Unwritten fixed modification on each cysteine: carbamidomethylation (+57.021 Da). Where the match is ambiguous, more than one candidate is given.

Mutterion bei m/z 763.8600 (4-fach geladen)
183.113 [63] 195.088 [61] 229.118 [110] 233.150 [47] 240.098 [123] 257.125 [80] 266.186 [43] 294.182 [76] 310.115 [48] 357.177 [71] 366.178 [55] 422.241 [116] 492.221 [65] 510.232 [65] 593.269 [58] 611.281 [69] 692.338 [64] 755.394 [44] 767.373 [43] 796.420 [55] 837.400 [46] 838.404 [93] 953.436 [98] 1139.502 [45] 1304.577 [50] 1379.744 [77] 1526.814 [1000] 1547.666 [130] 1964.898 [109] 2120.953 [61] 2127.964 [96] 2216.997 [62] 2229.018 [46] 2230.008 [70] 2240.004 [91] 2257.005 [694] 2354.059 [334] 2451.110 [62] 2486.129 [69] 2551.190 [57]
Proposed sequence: HGDSITVGADGEKVDRPDDYEPPVQQEV, probable, 90%
Precursor error: +1.7 ppm; Explained intensity: 57%; Backbone bonds with an ion: 13 of 27; Organism: Caenorhabditis elegans; Neutral mass: 3051.411 Da
Identified fragments: 195.088 (b2); 229.118 (y2-H2O); 257.125 (internal QQ); 294.182 (internal PPV); 310.115 (b3); 357.177 (y3-H2O); 422.241 (internal PPVQ); 492.221 (b5-H2O); 510.232 (b5); 593.269 (b6-H2O); 611.281 (b6); 692.338 (b7-H2O); 767.373 (b8); 796.420 (y7); 838.404 (b9); 953.436 (b10); 1139.502 (b12); 1964.898 (b19); 2127.964 (b20); 2229.018 (a21); 2230.008 (a21 13C); 2257.005 (b21); 2354.059 (b22); 2451.110 (b23)

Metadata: Species: Caenorhabditis elegans. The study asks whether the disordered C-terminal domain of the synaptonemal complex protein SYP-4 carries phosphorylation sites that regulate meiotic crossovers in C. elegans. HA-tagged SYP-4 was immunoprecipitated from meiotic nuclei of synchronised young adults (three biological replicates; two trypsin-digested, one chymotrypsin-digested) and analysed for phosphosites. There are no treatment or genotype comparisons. Experimental condition: strain: syp-4::ha(ie29); gfp::cosa-1(meIs8); genotype: HA-tagged SYP-4, GFP-tagged COSA-1; material: meiotic nuclei from germline; time: young adult (48 hours after L1); medium: peptone-enriched nematode growth medium with E. coli OP50; treatment: bait: anti-HA antibody (SYP-4::HA); extract: anti-HA immunoprecipitation, in-gel digestion. Digestion protease: chymotrypsin.